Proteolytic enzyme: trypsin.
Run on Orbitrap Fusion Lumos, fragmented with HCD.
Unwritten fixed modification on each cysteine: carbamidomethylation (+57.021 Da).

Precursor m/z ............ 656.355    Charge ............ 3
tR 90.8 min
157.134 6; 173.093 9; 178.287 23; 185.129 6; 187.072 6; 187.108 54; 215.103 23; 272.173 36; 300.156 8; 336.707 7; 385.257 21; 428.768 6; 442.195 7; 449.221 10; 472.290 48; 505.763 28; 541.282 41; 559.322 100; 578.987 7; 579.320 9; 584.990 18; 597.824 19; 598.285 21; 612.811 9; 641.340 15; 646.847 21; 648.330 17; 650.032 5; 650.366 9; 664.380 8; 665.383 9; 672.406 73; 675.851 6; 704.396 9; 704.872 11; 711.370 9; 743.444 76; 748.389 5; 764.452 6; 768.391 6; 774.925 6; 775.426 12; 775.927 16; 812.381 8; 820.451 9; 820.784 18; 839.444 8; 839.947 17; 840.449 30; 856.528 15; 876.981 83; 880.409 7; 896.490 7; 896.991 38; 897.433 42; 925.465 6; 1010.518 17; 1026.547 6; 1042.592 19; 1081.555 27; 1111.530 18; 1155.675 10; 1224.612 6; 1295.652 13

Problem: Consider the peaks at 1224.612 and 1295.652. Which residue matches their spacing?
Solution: Spacing 71.040 -> alanine (A), residue mass 71.037.

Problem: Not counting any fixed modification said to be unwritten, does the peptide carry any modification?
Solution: No modification to report.

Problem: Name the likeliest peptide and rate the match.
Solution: DVPTNEGVLGEIALSSLPR - 99%

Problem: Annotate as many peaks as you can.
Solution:
- 157.134: int. IA-28
- 185.129: int. IA
- 187.072: int. EG
- 187.108: a2
- 215.103: b2
- 272.173: y2
- 300.156: int. LGE
- 336.707: y6(2+)
- 385.257: y3
- 428.768: y8(2+)
- 442.195: int. PTNE
- 472.290: y4
- 559.322: y5
- 584.990: y17(3+)
- 598.285: int. PTNEGV
- 672.406: y6
- 743.444: y7
- 812.381: b8
- 856.528: y8
- 876.981: y17(2+)
- 925.465: b9
- 1042.592: y10
- 1111.530: b11
- 1155.675: y11
- 1224.612: b12
- 1295.652: b13